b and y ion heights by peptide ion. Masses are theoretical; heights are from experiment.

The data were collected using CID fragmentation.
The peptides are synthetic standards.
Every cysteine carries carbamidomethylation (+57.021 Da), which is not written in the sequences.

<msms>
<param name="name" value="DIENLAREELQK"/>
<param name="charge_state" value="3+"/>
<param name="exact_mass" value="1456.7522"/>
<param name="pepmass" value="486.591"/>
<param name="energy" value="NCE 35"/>
<mz_values>138.089 147.113 194.631 229.118 259.153 275.171 358.161 388.255 401.725 406.717 437.243 472.204 493.785 517.298 535.759 550.807 585.288 592.301 646.341 656.325 656.331 671.870 802.442 812.426 873.479 941.469 1070.511 1183.595</mz_values>
<intensity_values>1 4 1 100 2 2 12 11 20 12 60 6 13 3 8 90 14 10 14 19 19 3 1 1 1 1 2 1</intensity_values>
<ann>"y2^2+" "y1" "y3^2+" "b2" "y4^2+" "y2" "b3" "y3" "y6^2+" "b7^2+" "y7^2+" "b4" "y8^2+" "y4" "b9^2+" "y9^2+" "b5" "b10^2+" "y5" "b6" "b11^2+" "y11^2+" "y6" "b7" "y7" "b8" "b9" "b10"</ann>
</msms>

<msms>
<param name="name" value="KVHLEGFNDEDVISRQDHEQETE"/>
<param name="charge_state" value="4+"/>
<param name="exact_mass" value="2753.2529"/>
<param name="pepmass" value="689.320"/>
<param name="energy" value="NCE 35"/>
<mz_values>203.124 222.131 228.171 249.108 271.154 304.182 309.168 332.692 347.510 365.230 378.151 391.171 406.227 420.181 444.173 463.248 478.314 499.584 506.209 508.202 520.762 528.595 529.241 572.255 580.629 585.283 586.252 607.356 623.315 629.768 635.252 642.796 648.612 661.657 664.378 692.331 697.635 707.343 716.642 735.845 748.873 750.358 772.311 792.389 793.358 797.351 811.446 843.037 857.879 869.741 870.439 876.060 887.338 915.393 925.489 934.469 972.414 991.982 1015.396 1040.516 1045.948 1060.511 1074.459 1125.033 1138.981 1169.559 1171.497 1195.523 1253.583 1258.529 1284.585 1371.614 1383.654 1470.682 1496.738</mz_values>
<intensity_values>1 1 1 6 1 5 1 2 3 5 2 1 17 1 1 17 6 1 3 1 31 1 2 1 2 25 6 9 10 8 4 27 61 4 4 2 1 2 2 26 3 7 4 2 91 4 12 4 24 100 66 5 1 41 4 1 35 5 2 3 3 2 14 2 1 1 1 1 1 1 1 1 1 1 1</intensity_values>
<ann>"b5^3+" "b6^3+" "b2" "y2" "b7^3+" "b5^2+" "b8^3+" "b6^2+" "b9^3+" "b3" "y3" "y9^3+" "b7^2+" "y10^3+" "y7^2+" "b8^2+" "b4" "b13^3+" "y4" "y8^2+" "b9^2+" "b14^3+" "y13^3+" "y14^3+" "b15^3+" "b10^2+" "y9^2+" "b5" "b16^3+" "y10^2+" "y5" "b11^2+" "y16^3+" "b17^3+" "b6" "b12^2+" "y17^3+" "b18^3+" "y18^3+" "y12^2+" "b13^2+" "b19^3+" "y6" "b14^2+" "y13^2+" "y20^3+" "b7" "y21^3+" "y14^2+" "b22^3+" "b15^2+" "y22^3+" "y7" "y15^2+" "b8" "b16^2+" "y16^2+" "b17^2+" "y8" "b9" "y17^2+" "b18^2+" "y18^2+" "b19^2+" "y19^2+" "b10" "y9" "y20^2+" "b21^2+" "y10" "b11" "y11" "b12" "y12" "b13"</ann>
</msms>

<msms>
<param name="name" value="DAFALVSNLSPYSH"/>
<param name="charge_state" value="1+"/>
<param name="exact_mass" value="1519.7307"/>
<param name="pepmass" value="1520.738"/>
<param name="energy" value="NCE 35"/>
<mz_values>503.225 518.261 590.257 617.329 703.341 704.361 817.384 818.404 904.416 931.488 1003.484 1018.520 1115.573 1116.568 1187.605 1278.636 1334.674 1365.668 1405.711</mz_values>
<intensity_values>63 14 48 17 19 11 31 11 100 63 37 39 2 28 26 12 26 12 88</intensity_values>
<ann>"y4" "b5" "y5" "b6" "y6" "b7" "y7" "b8" "y8" "b9" "y9" "b10" "b11" "y10" "y11" "b12" "y12" "b13" "y13"</ann>
</msms>

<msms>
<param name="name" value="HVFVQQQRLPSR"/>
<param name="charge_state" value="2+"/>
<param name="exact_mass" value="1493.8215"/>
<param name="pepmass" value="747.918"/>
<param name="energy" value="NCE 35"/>
<mz_values>237.135 262.151 359.204 370.198 378.727 384.203 434.227 442.757 472.288 483.271 506.786 512.278 556.320 568.820 611.330 617.346 628.389 629.854 660.862 679.389 739.389 756.448 867.447 884.506 1012.565 1023.548 1111.633 1136.632 1233.685 1258.702 1320.717 1357.770</mz_values>
<intensity_values>14 1 18 1 1 6 1 1 19 7 1 3 4 5 10 2 4 26 3 11 100 2 15 4 4 19 3 20 1 5 8 1</intensity_values>
<ann>"b2" "y2" "y3" "b6^2+" "y6^2+" "b3" "b7^2+" "y7^2+" "y4" "b4" "y8^2+" "b8^2+" "y9^2+" "b9^2+" "b5" "b10^2+" "y5" "y10^2+" "b11^2+" "y11^2+" "b6" "y6" "b7" "y7" "y8" "b8" "y9" "b9" "b10" "y10" "b11" "y11"</ann>
</msms>

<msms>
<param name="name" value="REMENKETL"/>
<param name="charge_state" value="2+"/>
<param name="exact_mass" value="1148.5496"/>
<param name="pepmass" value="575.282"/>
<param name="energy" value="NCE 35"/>
<mz_values>233.150 286.151 362.192 394.690 417.191 459.211 490.287 509.735 546.234 604.330 660.277 733.373 788.372 864.413 917.415 993.456 1018.462</mz_values>
<intensity_values>19 4 2 7 12 61 8 100 30 8 32 1 69 1 42 2 1</intensity_values>
<ann>"y2" "b2" "y3" "b6^2+" "b3" "b7^2+" "y4" "b8^2+" "b4" "y5" "b5" "y6" "b6" "y7" "b7" "y8" "b8"</ann>
</msms>